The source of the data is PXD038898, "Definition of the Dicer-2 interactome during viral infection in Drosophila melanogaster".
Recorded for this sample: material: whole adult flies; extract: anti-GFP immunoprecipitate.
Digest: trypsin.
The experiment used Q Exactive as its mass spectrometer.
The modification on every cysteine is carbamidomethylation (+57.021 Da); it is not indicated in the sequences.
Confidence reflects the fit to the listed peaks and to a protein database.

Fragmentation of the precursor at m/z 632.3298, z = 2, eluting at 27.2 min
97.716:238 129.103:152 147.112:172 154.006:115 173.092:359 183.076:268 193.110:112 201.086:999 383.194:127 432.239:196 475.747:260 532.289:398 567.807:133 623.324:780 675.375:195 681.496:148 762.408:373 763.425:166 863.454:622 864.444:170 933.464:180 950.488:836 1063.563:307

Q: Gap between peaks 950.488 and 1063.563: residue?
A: The peaks are 113.075 apart, matching leucine or isoleucine (L/I) with residue mass 113.084.

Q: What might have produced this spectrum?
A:
- EALSTSSRPTSK | confident, 99%

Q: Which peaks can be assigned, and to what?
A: y1-H2O 129.103, y1 147.112, a2 173.092, b2-H2O 183.076, b2 201.086, b4-H2O 383.194, y4 432.239, y9++ 475.747, y10++ 532.289, y11++ 567.807, precursor-H2O++ 623.324, y6 675.375, y7 762.408, y8 863.454, y9-NH3 933.464, y9 950.488, y10 1063.563

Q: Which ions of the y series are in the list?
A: y1, y4, y6, y7, y8, y9, y10 and y11.

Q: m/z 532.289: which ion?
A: For m/z 532.289, the assignment is y10++: the last 10 residues (LSTSSRPTSK), charge 2+.

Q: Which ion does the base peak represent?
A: The peak at m/z 201.086 comes from b2, that is, the first 2 residues (EA), charge 1+.